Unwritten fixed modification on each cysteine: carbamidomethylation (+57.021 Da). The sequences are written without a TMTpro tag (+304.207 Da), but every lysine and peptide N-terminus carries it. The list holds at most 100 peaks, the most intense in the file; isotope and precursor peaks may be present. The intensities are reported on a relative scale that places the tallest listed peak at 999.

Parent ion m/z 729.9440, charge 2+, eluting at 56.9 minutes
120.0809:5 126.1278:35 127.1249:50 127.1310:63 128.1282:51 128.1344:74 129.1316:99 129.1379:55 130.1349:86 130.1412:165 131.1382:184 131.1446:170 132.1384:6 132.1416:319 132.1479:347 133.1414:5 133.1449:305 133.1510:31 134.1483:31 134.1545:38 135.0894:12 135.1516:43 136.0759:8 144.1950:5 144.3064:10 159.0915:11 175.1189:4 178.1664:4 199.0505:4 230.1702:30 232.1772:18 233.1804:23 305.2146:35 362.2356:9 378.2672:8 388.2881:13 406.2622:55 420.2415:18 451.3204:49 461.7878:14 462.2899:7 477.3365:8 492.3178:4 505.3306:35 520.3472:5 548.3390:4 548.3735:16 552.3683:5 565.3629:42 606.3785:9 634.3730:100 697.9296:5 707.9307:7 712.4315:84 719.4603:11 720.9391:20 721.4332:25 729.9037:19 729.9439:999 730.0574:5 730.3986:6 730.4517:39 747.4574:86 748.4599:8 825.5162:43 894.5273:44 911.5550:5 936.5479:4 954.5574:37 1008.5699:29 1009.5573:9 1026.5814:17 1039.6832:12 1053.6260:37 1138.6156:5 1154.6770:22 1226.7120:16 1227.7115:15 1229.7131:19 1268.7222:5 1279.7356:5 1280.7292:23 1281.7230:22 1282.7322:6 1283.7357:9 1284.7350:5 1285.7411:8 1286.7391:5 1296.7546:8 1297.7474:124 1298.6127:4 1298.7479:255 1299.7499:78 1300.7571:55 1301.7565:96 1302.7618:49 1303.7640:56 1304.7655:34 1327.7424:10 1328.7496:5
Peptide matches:
- TVEIFNK, probability 99%
Chemical formula: C55[13C]14H113N11[15N]4O18
Mass error: -0.3 ppm
Backbone bonds with an ion: 6 of 6
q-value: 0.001
Source protein: Vacuolar protein sorting-associated protein 35 (Vps35, Q9EQH3)
Location: 376-382
Species: Mus musculus
Peak identities:
- 729.94: parent++
- 132.15: reporter
- 132.14: reporter
- 133.14: reporter
- 131.14: reporter
- 131.14: reporter
- 130.14: reporter
- 634.37: b3
- 129.13: reporter
- 130.13: reporter
- 747.46: b4
- 712.43: y3
- 128.13: reporter
- 127.13: reporter
- 129.14: reporter
- 406.26: b1
- 128.13: reporter
- 127.12: reporter
- 451.32: y1
- 894.53: b5
- 135.15: reporter
- 825.52: y4
- 565.36: y2
- 730.45: parent++ iso1
- 134.15: reporter
- 1053.63: y6
- 954.56: y5
- 126.13: reporter
- 505.33: b2
- 305.21: whole tag
- 133.15: reporter
- 134.15: reporter
- 1008.57: b6
- 721.43: parent-NH3++
- 720.94: parent-H2O++
- 719.46: a4
- 606.38: a3
- 477.34: a2
- 748.46: b4 iso1
- 378.27: a1
- 132.14: reporter
- 120.08: imm(F)
- 133.14: reporter
- 548.34: y2-NH3
- 936.55: y5-H2O

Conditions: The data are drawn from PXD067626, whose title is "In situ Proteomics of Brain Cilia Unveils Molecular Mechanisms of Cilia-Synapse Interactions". Organism of origin: Mus musculus. Experimental condition: extract: streptavidin-enriched biotinylated proteins; fraction: fraction 7. The proteins were cleaved with trypsin. Fragmentation mode: HCD.